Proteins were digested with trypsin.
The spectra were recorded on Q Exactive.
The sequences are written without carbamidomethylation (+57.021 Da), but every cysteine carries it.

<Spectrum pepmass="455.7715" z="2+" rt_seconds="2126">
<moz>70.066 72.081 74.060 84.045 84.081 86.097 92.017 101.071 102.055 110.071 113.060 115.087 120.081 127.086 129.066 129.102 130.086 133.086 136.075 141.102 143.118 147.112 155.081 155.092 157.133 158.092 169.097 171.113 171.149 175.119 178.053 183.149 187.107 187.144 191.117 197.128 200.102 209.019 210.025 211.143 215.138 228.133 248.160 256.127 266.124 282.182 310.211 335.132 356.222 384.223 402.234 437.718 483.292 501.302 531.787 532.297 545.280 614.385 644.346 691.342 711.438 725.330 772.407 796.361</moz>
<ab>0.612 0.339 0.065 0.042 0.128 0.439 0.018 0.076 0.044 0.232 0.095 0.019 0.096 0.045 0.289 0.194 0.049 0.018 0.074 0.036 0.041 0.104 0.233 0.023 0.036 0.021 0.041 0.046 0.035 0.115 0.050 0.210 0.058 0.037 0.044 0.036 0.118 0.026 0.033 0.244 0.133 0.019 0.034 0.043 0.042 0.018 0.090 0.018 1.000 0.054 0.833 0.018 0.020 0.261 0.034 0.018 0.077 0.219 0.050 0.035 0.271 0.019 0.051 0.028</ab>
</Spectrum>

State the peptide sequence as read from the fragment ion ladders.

The neutral mass of the precursor (m/z 455.7715, 2+) is 909.528 Da.

y fragments, read from the C-terminus, starting with one water and one proton (19.018):
y1 147.112: +128.094 = K
y2 248.160: +101.048 = T
y4 402.234: +154.074 = a gap that fits G + P (order open)
y5 501.302: +99.068 = V
y6 614.385: +113.083 = L/I
y7 711.438: +97.053 = P
Gap from the last y ion to MH+: 199.10 = a gap that fits A + Q (order open)

b ions, from the N-terminus, starting at a proton (1.007):
b? 129.066: +128.059 = a gap that fits Q, or A + G (order open)
b? 200.102: +71.036 = A

So far the sequence reads <gap 128.059>APLV<gap 154.074>TK, with masses in place of the unread parts. Mass does not tell L from I, so L stands for either.

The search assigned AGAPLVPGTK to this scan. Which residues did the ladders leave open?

AG accounts for the 128.059 gap (calc. 128.059).
PG accounts for the 154.074 gap (calc. 154.074).
The whole peptide comes to 909.528 Da, against 909.528 measured.

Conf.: 0.99
Peak assignments: 147.112 = y1 | 248.160 = y2 | 402.234 = y4 | 501.302 = y5 | 614.385 = y6 | 711.438 = y7 | 356.222 = y7 2+ | 129.066 = b2 | 200.102 = b3 | 129.102 = y1-H2O | 130.086 = y1-NH3 | 384.223 = y4-H2O | 483.292 = y5-H2O | 101.071 = a2 | 127.086 = internal PG-CO | 141.102 = internal AP-CO | 155.081 = internal PG | 169.097 = internal AP | 183.149 = internal PL-CO | 197.128 = internal VP | 211.143 = internal PL | 256.127 = internal PGT | 282.182 = internal APL | 310.211 = internal PLV | 70.066 = imm(P) | 72.081 = imm(V) | 74.060 = imm(T) | 84.081 = imm(K-NH3) | 86.097 = imm(L/I)